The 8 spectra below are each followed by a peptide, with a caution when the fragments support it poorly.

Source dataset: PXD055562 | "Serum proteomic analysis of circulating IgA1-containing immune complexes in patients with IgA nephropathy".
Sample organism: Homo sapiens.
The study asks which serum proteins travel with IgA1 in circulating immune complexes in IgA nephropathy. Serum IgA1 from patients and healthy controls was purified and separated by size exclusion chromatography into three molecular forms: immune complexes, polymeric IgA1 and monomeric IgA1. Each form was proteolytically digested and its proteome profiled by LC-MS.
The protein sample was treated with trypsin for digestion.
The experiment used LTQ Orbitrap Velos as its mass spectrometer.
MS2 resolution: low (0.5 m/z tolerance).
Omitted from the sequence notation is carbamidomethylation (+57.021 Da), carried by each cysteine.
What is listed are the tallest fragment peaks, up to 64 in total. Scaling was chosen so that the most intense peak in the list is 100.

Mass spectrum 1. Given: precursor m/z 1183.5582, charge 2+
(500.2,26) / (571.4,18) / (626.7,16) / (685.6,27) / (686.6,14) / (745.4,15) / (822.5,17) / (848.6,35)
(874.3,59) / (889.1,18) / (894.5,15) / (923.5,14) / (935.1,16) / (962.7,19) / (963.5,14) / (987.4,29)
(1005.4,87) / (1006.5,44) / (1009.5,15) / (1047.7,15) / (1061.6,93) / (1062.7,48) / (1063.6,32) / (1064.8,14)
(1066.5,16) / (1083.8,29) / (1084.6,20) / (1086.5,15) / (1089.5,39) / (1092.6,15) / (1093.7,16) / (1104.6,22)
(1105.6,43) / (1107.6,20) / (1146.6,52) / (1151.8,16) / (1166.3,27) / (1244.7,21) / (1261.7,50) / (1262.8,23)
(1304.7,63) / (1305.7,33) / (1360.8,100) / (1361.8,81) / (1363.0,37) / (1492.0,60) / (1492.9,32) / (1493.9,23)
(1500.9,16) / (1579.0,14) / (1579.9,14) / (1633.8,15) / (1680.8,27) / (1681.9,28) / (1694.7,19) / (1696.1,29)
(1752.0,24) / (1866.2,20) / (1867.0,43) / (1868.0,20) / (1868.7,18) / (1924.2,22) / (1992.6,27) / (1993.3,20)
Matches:
1) STGKPTLYN(deam)VSLVMSDTAGTCY | 0.50
2) STGKPTLYNVSLVMSDTAGTCY isolated at M+1 | 0.45
Peak identities (best match): 500.2 = y4; 571.4 = y5; 874.3 = y8; 1005.4 = y9; 1104.6 = y10; 1304.7 = y12; 1089.5 = y20²⁺; 685.6 = b7; 848.6 = b8; 1867.0 = b18; 1924.2 = b19; 962.7 = b19²⁺; 987.4 = y9-H2O; 1086.5 = y10-H2O; 1244.7 = b12-H2O; 686.6 = b7 M+1; 1006.5 = y9 M+1; 1305.7 = y12 M+1; 1868.0 = b18 M+1

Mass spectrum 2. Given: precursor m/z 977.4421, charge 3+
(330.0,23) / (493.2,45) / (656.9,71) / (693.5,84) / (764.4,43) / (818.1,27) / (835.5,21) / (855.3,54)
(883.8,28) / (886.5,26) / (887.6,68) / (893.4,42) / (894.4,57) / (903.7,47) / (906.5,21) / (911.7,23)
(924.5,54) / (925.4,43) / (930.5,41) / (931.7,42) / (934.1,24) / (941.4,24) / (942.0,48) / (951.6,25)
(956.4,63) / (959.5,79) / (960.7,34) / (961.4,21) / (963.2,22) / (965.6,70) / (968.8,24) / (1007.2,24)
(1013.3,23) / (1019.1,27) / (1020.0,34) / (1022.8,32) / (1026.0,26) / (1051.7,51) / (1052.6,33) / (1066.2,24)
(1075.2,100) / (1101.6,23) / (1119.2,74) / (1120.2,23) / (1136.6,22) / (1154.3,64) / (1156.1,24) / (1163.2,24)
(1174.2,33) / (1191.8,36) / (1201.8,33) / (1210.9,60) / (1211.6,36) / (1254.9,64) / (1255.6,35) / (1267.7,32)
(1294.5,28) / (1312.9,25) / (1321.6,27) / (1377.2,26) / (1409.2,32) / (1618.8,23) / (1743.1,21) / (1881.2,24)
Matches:
1) AAFGQGSGPIM(ox)LDEVQ(deam)CTGTEASLADCK | 0.45
2) AAFGQGSGPIM(ox)LDEVQCTGTEASLADCK isolated at M+1 | 0.35
3) AAFGQ(deam)GSGPIM(ox)LDEVQCTGTEASLADCK | 0.05
Peak identities (best match): 493.2 = y4; 693.5 = y6; 764.4 = y7; 893.4 = y8; 656.9 = y12²⁺; 835.5 = y15²⁺; 1022.8 = y18²⁺; 1321.6 = y25²⁺; 886.5 = b10; 1618.8 = b16; 968.8 = b19²⁺; 1163.2 = b23²⁺; 1254.9 = b25²⁺; 1312.9 = b26²⁺; 1294.5 = y12-H2O; 931.7 = b18-H2O²⁺; 1075.2 = b21-H2O²⁺; 1154.3 = b23-H2O²⁺

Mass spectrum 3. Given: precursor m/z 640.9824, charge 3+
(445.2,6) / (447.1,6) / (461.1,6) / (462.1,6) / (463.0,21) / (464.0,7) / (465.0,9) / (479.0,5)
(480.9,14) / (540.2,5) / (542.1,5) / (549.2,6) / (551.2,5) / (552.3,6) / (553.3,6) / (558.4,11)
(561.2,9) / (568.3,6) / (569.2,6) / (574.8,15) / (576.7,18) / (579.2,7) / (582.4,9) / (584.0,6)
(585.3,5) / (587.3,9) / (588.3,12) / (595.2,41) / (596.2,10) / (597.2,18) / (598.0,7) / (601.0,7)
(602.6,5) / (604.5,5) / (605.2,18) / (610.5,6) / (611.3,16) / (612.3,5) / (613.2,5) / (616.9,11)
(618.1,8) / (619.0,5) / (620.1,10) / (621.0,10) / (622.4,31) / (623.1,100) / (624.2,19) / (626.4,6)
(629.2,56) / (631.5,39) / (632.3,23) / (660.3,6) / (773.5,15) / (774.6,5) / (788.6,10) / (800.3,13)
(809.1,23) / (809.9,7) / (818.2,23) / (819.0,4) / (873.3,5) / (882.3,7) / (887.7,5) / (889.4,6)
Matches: none found

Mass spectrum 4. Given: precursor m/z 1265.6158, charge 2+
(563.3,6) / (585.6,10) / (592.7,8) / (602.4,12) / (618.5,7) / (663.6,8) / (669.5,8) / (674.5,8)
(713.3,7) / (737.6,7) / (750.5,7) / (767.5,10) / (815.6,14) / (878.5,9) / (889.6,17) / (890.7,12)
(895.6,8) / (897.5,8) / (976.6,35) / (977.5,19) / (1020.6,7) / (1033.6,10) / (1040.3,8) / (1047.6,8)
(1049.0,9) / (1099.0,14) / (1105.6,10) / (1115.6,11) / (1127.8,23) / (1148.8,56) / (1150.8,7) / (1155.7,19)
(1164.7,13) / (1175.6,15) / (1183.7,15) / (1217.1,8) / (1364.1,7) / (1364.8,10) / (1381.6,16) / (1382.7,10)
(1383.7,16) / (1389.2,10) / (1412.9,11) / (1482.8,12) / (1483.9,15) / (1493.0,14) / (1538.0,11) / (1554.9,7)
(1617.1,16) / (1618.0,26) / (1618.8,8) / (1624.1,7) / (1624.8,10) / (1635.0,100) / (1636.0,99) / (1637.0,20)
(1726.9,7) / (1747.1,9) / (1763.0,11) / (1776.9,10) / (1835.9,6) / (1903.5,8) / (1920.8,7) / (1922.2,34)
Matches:
1) NSLFFSAQPFEITASTNNEGNLK isolated at M+1 | 0.40
2) N(deam)SLFFSAQPFEITASTNNEGNLK | 0.20
3) NSLFFSAQ(deam)PFEITASTNNEGNLK | 0.05
Peak identities (best match): 674.5 = y6; 889.6 = y8; 976.6 = y9; 1047.6 = y10; 1148.8 = y11; 1538.0 = y14; 1635.0 = y15; 1763.0 = y16; 1164.7 = y21²⁺; 767.5 = b7; 895.6 = b8; 1381.6 = b12; 1482.8 = b13; 1618.0 = y15-NH3; 750.5 = b7-NH3; 878.5 = b8-NH3; 1364.8 = b12-NH3; 1624.1 = b15-NH3; 890.7 = y8 M+1; 977.5 = y9 M+1; 1382.7 = b12 M+1; 1618.8 = y15-NH3 M+1; 1636.0 = y15 M+1

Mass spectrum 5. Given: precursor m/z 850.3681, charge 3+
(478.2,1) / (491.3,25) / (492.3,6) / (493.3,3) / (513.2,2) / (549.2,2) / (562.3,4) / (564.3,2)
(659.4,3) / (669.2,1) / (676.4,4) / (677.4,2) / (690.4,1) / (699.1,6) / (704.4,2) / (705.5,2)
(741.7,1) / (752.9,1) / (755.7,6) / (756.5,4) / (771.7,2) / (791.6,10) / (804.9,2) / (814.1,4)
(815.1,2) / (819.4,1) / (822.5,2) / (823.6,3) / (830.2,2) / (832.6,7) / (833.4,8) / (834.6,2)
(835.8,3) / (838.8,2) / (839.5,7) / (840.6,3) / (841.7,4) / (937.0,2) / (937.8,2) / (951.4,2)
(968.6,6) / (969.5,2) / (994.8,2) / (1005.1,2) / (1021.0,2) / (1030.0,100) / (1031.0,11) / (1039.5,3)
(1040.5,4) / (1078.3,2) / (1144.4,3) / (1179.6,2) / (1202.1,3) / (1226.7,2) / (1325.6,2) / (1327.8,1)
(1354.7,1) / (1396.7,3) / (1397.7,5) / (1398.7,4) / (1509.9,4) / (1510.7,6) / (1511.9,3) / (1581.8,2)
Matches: unidentified

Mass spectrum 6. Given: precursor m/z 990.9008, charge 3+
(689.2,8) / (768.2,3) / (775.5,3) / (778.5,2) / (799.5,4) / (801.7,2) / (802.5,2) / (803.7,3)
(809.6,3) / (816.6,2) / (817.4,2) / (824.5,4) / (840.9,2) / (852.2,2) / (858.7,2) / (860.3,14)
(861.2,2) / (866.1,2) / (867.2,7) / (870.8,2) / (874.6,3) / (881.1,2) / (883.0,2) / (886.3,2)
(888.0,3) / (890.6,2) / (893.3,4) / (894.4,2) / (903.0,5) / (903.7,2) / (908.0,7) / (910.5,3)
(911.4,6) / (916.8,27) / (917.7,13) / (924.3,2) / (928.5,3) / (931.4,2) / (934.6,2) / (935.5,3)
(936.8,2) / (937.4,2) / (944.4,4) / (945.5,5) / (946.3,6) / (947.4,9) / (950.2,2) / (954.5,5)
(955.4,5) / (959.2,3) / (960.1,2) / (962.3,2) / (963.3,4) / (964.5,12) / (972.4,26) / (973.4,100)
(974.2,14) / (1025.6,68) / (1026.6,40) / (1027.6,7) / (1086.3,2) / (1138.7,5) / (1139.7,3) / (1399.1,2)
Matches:
1) VHAN(deam)PLLIDVVTYLVALIPEPSAQQLR | 0.60
2) VHANPLLIDVVTYLVALIPEPSAQQLR isolated at M+1 | 0.10
Peak identities (best match): 799.5 = y7; 928.5 = y8; 1025.6 = y9; 1138.7 = y10; 768.2 = y14²⁺; 775.5 = b14²⁺; 860.3 = b16²⁺; 916.8 = b17²⁺; 973.4 = b18²⁺; 964.5 = b18-H2O²⁺; 1026.6 = y9 M+1; 1139.7 = y10 M+1

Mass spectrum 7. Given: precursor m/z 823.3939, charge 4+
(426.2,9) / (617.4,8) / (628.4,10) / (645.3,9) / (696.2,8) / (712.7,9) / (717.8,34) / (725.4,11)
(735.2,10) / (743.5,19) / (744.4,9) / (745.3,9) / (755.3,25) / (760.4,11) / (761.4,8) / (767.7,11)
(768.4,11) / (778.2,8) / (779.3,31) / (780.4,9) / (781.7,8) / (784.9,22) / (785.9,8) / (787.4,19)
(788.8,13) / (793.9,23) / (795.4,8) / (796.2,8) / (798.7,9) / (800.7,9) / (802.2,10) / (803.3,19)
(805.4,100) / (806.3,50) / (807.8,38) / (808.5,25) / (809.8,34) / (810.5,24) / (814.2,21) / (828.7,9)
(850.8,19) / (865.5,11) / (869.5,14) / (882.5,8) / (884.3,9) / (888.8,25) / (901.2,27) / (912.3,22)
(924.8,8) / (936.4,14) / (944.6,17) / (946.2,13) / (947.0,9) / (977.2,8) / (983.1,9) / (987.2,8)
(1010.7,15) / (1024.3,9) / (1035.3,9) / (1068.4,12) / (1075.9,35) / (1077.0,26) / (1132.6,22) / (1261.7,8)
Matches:
1) LNTDIAGLASAIDM(ox)STNYN(deam)SDSLHFSNVFR | 0.50
2) LNTDIAGLASAIDM(ox)STNYNSDSLHFSN(deam)VFR | 0.25
3) LNTDIAGLASAIDM(ox)STN(deam)YNSDSLHFSNVFR | 0.05
Peak identities (best match): 1075.9 = y18²⁺; 717.8 = y18³⁺; 1132.6 = y19²⁺; 779.3 = y20³⁺; 628.4 = b6; 869.5 = b9; 1261.7 = b24²⁺; 426.2 = b4-H2O

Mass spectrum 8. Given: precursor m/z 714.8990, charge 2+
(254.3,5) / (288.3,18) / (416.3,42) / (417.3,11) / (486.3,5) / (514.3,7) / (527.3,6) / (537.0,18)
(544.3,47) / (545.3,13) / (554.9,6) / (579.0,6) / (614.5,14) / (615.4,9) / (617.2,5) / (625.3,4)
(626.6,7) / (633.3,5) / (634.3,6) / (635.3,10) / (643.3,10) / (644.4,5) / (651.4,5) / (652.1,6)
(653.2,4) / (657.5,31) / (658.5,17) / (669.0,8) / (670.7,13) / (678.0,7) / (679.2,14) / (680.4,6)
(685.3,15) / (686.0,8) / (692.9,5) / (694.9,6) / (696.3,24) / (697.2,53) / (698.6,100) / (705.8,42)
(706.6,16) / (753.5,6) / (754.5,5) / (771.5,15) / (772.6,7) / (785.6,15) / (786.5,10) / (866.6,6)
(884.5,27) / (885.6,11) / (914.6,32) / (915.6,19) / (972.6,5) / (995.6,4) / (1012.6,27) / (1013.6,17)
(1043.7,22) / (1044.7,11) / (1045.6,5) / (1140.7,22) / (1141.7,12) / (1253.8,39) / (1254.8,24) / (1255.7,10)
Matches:
1) STKRAIEPCLPR isolated at M+1 | 0.90
2) NAAEEQKLKLER | 0.05
Backbone bonds with an ion: 7 of 11
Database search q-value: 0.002
Peak identities (best match): 545.3 = y4; 771.5 = y6; 884.5 = y7; 544.3 = b5; 657.5 = b6; 786.5 = b7; 1043.7 = b9; 579.0 = b10²⁺; 1253.8 = b11; 254.3 = y2-H2O; 625.3 = y5-NH3; 753.5 = y6-H2O; 705.8 = prec-H2O²⁺; 658.5 = b6 M+1; 772.6 = y6 M+1; 885.6 = y7 M+1; 1044.7 = b9 M+1; 1254.8 = b11 M+1